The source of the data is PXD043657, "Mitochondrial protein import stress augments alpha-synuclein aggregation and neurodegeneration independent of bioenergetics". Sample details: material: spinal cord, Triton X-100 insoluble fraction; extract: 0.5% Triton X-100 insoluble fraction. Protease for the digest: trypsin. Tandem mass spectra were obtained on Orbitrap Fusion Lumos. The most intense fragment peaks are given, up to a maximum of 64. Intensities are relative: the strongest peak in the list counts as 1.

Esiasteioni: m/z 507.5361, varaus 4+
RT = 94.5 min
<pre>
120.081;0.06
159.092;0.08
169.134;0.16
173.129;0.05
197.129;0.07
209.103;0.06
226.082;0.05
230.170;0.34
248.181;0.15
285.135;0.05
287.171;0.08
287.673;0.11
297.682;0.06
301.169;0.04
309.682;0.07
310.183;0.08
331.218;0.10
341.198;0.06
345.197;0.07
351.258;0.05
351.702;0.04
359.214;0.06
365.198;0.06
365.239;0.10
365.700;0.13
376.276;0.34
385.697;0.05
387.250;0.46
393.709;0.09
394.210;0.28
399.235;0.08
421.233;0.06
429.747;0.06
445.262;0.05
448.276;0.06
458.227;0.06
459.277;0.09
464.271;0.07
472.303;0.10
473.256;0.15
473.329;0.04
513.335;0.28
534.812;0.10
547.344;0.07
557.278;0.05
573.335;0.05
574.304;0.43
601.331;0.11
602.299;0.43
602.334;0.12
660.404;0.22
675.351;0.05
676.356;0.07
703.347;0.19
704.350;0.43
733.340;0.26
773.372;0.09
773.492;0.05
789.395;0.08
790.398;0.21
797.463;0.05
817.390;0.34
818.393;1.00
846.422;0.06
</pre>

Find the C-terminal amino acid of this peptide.
K, that is, lysine.

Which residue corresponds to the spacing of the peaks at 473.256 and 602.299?
The gap equals 129.043 and corresponds to glutamate (E), which has a residue mass of 129.043.

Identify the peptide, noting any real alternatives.
[TMT6plex]-ENEMLITVAHFHK[TMT6plex]
Match confidence: 99%

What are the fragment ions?
- immonium F, 120.081
- cleaved tag, 230.170
- a1, 331.218
- b1, 359.214
- y1, 376.276
- y4^2+, 399.235
- a2, 445.262
- b2, 473.256
- y2, 513.335
- y7^2+, 534.812
- a3, 574.304
- b3, 602.299
- y3, 660.404
- b4, 733.340
- y4, 797.463
- b5, 846.422

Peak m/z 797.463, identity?
The ion at m/z 797.463 is y4, corresponding to the last 4 residues (HFHK), charge 1+.

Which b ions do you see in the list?
b1, b2, b3, b4 and b5.

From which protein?
Ubiquitin carboxyl-terminal hydrolase 7 (Usp7, Q6A4J8), residues 986 to 998.